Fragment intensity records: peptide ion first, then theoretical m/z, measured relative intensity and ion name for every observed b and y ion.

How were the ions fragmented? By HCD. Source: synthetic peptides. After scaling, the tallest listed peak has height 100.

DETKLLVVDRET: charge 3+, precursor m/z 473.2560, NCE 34
120.07 = 6 (y1); 245.08 = 16 (b2); 249.11 = 1 (y2); 310.16 = 6 (y5(2+)); 346.12 = 5 (b3);
350.70 = 1 (b6(2+)); 359.69 = 1 (y6(2+)); 405.21 = 18 (y3); 474.22 = 8 (b4); 520.24 = 65 (y4);
536.82 = 2 (y9(2+)); 587.30 = 26 (b5); 619.30 = 100 (y5); 700.39 = 26 (b6); 718.37 = 26 (y6);
799.46 = 5 (b7); 831.46 = 7 (y7); 944.54 = 7 (y8)

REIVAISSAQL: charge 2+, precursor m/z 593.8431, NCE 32
132.10 = 15 (y1); 260.16 = 23 (y2); 285.17 = 8 (b5(2+)); 331.20 = 4 (y3); 341.72 = 30 (b6(2+));
385.23 = 11 (b7(2+)); 399.24 = 5 (b3); 498.30 = 20 (b4); 505.26 = 2 (y5); 569.34 = 100 (b5);
682.42 = 91 (b6); 769.46 = 40 (b7); 856.49 = 52 (b8); 927.53 = 85 (b9); 1055.58 = 23 (b10)

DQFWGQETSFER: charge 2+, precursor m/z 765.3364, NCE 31
175.12 = 17 (y1); 244.09 = 100 (b2); 304.16 = 5 (y2); 391.16 = 28 (b3); 451.23 = 4 (y3);
538.26 = 11 (y4); 570.26 = 2 (y9(2+)); 577.24 = 4 (b4); 634.26 = 2 (b5); 639.31 = 17 (y5);
643.79 = 1 (y10(2+)); 762.32 = 1 (b6); 768.35 = 19 (y6); 896.41 = 14 (y7); 953.43 = 99 (y8);
1139.51 = 56 (y9); 1286.58 = 25 (y10)

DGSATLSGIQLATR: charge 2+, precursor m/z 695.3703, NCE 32
173.06 = 5 (b2); 175.12 = 6 (y1); 260.09 = 15 (b3); 276.17 = 10 (y2); 331.12 = 4 (b4);
347.20 = 9 (y3); 432.17 = 6 (b5); 460.29 = 7 (y4); 545.26 = 1 (b6); 588.35 = 18 (y5);
701.43 = 7 (y6); 758.45 = 46 (y7); 845.48 = 100 (y8); 930.45 = 1 (b10); 958.57 = 47 (y9);
1059.62 = 39 (y10); 1130.65 = 7 (y11)

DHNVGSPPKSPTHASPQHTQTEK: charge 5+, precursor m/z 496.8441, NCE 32
147.11 = 29 (y1); 253.09 = 100 (b2); 262.12 = 6 (b5(2+)); 276.16 = 6 (y2); 305.63 = 5 (b6(2+));
354.16 = 5 (b7(2+)); 367.14 = 42 (b3); 372.19 = 10 (y6(2+)); 377.20 = 20 (y3); 421.87 = 11 (y11(3+));
466.20 = 33 (b4); 475.90 = 7 (b14(3+)); 484.74 = 38 (y8(2+)); 504.91 = 13 (b15(3+)); 510.25 = 5 (b10(2+));
516.92 = 9 (y14(3+)); 523.23 = 35 (b5); 528.26 = 26 (y9(2+)); 537.26 = 6 (b16(3+)); 559.62 = 11 (y15(3+));
563.78 = 17 (y10(2+)); 579.95 = 13 (b17(3+)); 591.97 = 40 (y16(3+)); 606.31 = 45 (y5); 609.30 = 11 (b12(2+));
610.26 = 62 (b6); 624.32 = 40 (y17(3+)); 632.31 = 13 (y11(2+)); 672.34 = 5 (y19(3+)); 682.83 = 9 (y12(2+));
731.36 = 23 (y13(2+)); 743.37 = 31 (y6); 743.37 = 31 (y21(3+)); 774.87 = 36 (y14(2+)); 838.92 = 10 (y15(2+));
869.42 = 5 (b17(2+)); 871.43 = 6 (y7); 887.45 = 15 (y16(2+)); 968.48 = 16 (y8); 1055.51 = 14 (y9);
1126.55 = 7 (y10)

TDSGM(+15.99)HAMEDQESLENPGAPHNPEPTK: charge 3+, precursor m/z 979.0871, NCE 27
147.11 = 8 (y1); 345.21 = 36 (y3); 460.24 = 35 (y8(2+)); 571.31 = 36 (y5); 572.79 = 100 (y11(2+));
610.22 = 13 (b11(2+)); 629.81 = 28 (y12(2+)); 645.23 = 7 (b6); 674.74 = 13 (b12(2+)); 685.35 = 18 (y6);
694.33 = 14 (y13(2+)); 716.27 = 11 (b7); 718.26 = 24 (b13(2+)); 750.88 = 6 (y14(2+)); 774.80 = 9 (b14(2+));
822.41 = 6 (y7); 839.32 = 24 (b15(2+)); 847.31 = 7 (b8); 896.34 = 17 (b16(2+)); 919.46 = 87 (y8);
944.87 = 6 (b17(2+)); 976.35 = 13 (b9); 990.50 = 11 (y9); 1008.90 = 10 (b19(2+)); 1044.98 = 6 (y19(2+));
1047.52 = 20 (y10); 1091.38 = 13 (b10); 1110.50 = 6 (y20(2+)); 1125.95 = 6 (b21(2+)); 1144.57 = 93 (y11);
1146.02 = 8 (y21(2+)); 1214.55 = 10 (y22(2+)); 1219.44 = 9 (b11); 1258.62 = 28 (y12); 1296.02 = 12 (b24(2+));
1348.48 = 16 (b12); 1387.66 = 11 (y13); 1435.51 = 7 (b13); 1677.64 = 14 (b15); 1791.68 = 11 (b16)

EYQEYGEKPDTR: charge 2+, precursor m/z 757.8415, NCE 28
175.12 = 3 (y1); 276.17 = 100 (y2); 293.11 = 5 (b2); 391.19 = 3 (y3); 421.17 = 12 (b3);
483.24 = 8 (y8(2+)); 488.25 = 31 (y4); 547.76 = 4 (y9(2+)); 550.21 = 11 (b4); 611.79 = 18 (y10(2+));
616.34 = 16 (y5); 693.32 = 8 (y11(2+)); 713.28 = 3 (b5); 745.38 = 7 (y6); 770.30 = 2 (b6);
802.41 = 41 (y7); 899.34 = 3 (b7); 965.47 = 35 (y8); 1094.51 = 25 (y9); 1222.57 = 12 (y10);
1239.52 = 29 (b10)

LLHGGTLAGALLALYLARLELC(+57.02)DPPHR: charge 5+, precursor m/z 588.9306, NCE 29
175.12 = 5 (y1); 227.18 = 14 (b2); 253.65 = 52 (y4(2+)); 311.16 = 2 (y5(2+)); 312.18 = 2 (y2);
346.71 = 2 (b7(2+)); 364.23 = 4 (b3); 382.23 = 2 (b8(2+)); 391.17 = 5 (y6(2+)); 409.23 = 10 (y3);
410.74 = 10 (b9(2+)); 421.26 = 1 (b4); 446.26 = 21 (b10(2+)); 447.72 = 3 (y7(2+)); 478.28 = 2 (b5);
492.93 = 3 (y12(3+)); 502.80 = 16 (b11(2+)); 506.28 = 100 (y4); 547.28 = 18 (y13(3+)); 559.34 = 4 (b12(2+));
568.78 = 1 (y9(2+)); 579.32 = 15 (b6); 584.98 = 24 (y14(3+)); 594.86 = 3 (b13(2+)); 608.66 = 19 (y15(3+));
621.31 = 6 (y5); 646.35 = 12 (y16(3+)); 646.83 = 4 (y10(2+)); 682.35 = 22 (y11(2+)); 684.05 = 3 (y17(3+));
692.41 = 17 (b7); 726.73 = 1 (y19(3+)); 738.89 = 34 (y12(2+)); 763.45 = 10 (b8); 781.34 = 5 (y6);
820.42 = 65 (y13(2+)); 876.96 = 25 (y14(2+)); 891.50 = 44 (b10); 894.43 = 3 (y7); 912.48 = 24 (y15(2+));
969.02 = 5 (y16(2+)); 1004.59 = 16 (b11); 1136.55 = 3 (y9)

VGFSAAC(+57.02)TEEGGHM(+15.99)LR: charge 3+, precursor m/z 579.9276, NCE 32
157.10 = 15 (b2); 175.12 = 100 (y1); 288.20 = 8 (y2); 435.24 = 6 (y3); 523.24 = 16 (y9(2+));
572.30 = 7 (y4); 603.26 = 21 (y10(2+)); 629.32 = 9 (y5); 638.77 = 32 (y11(2+)); 674.29 = 13 (y12(2+));
686.34 = 27 (y6); 717.81 = 39 (y13(2+)); 815.38 = 20 (y7); 819.85 = 21 (y15(2+)); 944.43 = 13 (y8);
1045.47 = 25 (y9); 1205.50 = 11 (y10); 1276.54 = 7 (y11)